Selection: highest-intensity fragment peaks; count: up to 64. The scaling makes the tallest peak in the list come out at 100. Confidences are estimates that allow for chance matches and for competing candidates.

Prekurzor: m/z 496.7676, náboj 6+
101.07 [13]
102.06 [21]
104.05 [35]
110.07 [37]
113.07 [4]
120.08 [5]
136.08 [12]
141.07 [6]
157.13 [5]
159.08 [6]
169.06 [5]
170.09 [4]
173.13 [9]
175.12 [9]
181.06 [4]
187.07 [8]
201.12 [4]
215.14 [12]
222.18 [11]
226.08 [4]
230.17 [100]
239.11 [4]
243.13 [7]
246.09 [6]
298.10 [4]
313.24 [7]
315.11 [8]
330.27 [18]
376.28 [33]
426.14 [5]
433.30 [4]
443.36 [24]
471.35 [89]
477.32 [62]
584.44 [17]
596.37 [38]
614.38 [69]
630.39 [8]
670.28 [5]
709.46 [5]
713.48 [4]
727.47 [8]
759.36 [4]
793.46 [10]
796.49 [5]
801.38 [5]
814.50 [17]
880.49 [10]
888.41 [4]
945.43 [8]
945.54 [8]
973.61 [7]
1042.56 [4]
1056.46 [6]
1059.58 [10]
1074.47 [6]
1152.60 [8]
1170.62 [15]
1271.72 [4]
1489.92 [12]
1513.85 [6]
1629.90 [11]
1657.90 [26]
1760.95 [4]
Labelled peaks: immonium Q at 101.07; immonium E at 102.06; immonium M at 104.05; immonium H at 110.07; int. EG-CO at 159.08; int. EG-H2O at 169.06; int. SI-CO at 173.13; int. EG at 187.07; int. SI at 201.12; int. LE-CO at 215.14; cleaved tag at 230.17; int. HT at 239.11; int. LE at 243.13; int. NM at 246.09; a1+ at 330.27; y1+ at 376.28; a2+ at 443.36; b2+ at 471.35; y2+ at 477.32; b3+ at 584.44; y3-H2O+ at 596.37; y3+ at 614.38; y4-H2O+ at 709.46; b4+ at 713.48; y4+ at 727.47; y5-H2O+ at 796.49; y5+ at 814.50; y6+ at 945.54; y7-NH3+ at 1042.56; y7+ at 1059.58; y8-NH3+ at 1170.62; b9+ at 1271.72; b11+ at 1513.85; a13+ at 1629.90; b13+ at 1657.90
Proposed sequence: K(+229.16)LLEGEESRLESGMQNMSIHTK(+229.16)
Certainty: moderate
Alternative assignments: (+229.16)-KLLEGEESRLESGMQNMSIHTK(+229.16) (very weak)
Positional isomers that this scan does not fully resolve.
Species: Homo sapiens | Neutral mass: 2974.562 Da

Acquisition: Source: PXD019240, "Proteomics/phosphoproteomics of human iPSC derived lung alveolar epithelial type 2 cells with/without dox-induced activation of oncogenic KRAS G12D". The specimen is from Homo sapiens. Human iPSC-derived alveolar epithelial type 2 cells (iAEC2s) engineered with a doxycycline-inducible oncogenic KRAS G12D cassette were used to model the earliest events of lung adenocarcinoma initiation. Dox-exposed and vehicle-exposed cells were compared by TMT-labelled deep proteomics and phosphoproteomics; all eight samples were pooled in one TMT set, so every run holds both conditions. Sample conditions: strain: iPSC line with NKX2-1 GFP and SFTPC tdTomato reporters; material: iPSC-derived alveolar epithelial type 2 cells; genotype: doxycycline-inducible KRAS G12D in AAVS1; extract: whole proteome; tmt mix: doxycycline vs vehicle. The peptides come from proteins digested with trypsin. Spectrometer: Q Exactive HF-X. Note that fragments of known charge are reported as if singly charged.